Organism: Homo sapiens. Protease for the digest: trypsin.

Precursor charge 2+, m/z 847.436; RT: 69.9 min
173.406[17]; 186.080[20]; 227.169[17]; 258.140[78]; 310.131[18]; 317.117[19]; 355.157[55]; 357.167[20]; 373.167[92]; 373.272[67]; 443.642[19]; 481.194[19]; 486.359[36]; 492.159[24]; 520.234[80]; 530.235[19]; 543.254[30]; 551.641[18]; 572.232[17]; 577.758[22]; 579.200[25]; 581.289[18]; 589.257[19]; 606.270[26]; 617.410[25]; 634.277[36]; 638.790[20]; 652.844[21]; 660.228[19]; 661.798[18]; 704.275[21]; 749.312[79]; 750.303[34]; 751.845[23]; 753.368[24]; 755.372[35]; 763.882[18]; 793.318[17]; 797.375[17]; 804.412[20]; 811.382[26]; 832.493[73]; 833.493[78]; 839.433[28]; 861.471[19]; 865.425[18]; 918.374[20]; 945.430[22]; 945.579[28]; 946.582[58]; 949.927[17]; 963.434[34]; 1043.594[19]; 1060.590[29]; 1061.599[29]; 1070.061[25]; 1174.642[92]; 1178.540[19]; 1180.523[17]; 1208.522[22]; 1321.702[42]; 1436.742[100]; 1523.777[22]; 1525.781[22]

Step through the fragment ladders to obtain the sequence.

Precursor m/z = 847.436, charge = 2+, neutral mass = 1692.857 Da.

y series (read from the C-terminus; start 19.018, water plus a proton):
y ion 373.272: +354.254 = a gap that this step does not resolve
y ion 486.359: +113.087 = L/I
y ion 617.410: +131.051 = M
y ion 832.493: +215.083 = a gap that fits N + T, or Q + S (order open)
y ion 945.579: +113.086 = L/I
y ion 1060.590: +115.011 = D
y ion 1174.642: +114.052 = N
y ion 1321.702: +147.060 = F
y ion 1436.742: +115.040 = D
y ion 1523.777: +87.035 = S
Interval from the last y ion to the full peptide (MH+): 170.09 = L/I with the terminal +57.02

We read the b series from the N-terminus, starting from a proton (1.007):
b2 258.140: +257.133 = a gap that fits A + W, or E + K, or R + T (order open)
b3 373.167: +115.027 = D
b4 520.234: +147.067 = F
b5 634.277: +114.043 = N
b6 749.312: +115.035 = D
b8 963.434: +214.122 = a gap that fits L/I + T (order open)
b10 1208.522: +245.088 = a gap that fits M + N (order open)

The complement of y 832.493 lies 101.05 from b 963.434: T
The complement of y 617.410 lies 114.03 from b 963.434: N

Together the steps give [Carbamidomethyl]-LSDFNDLTNML[354.254], with each open stretch written as its mass. L = Leu or Ile.

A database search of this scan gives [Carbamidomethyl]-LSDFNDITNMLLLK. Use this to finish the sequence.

LLK accounts for the 354.254 gap (calc. 354.263).
Peptide mass: 1692.876 Da (calculated).

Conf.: 0.90
Assigned peaks: [(258.140, "b2+"), (355.157, "b3-H2O+"), (373.167, "b3+"), (373.272, "y3+"), (486.359, "y4+"), (520.234, "b4+"), (617.410, "y5+"), (634.277, "b5+"), (652.844, "y11-NH3++"), (749.312, "b6+"), (753.368, "y13-H2O++"), (832.493, "y7+"), (833.493, "y7+ 13C"), (945.430, "b8-H2O+"), (945.579, "y8+"), (963.434, "b8+"), (1043.594, "y9-NH3+"), (1060.590, "y9+"), (1061.599, "y9+ 13C"), (1174.642, "y10+"), (1180.523, "a10+"), (1208.522, "b10+"), (1321.702, "y11+"), (1436.742, "y12+"), (1523.777, "y13+")]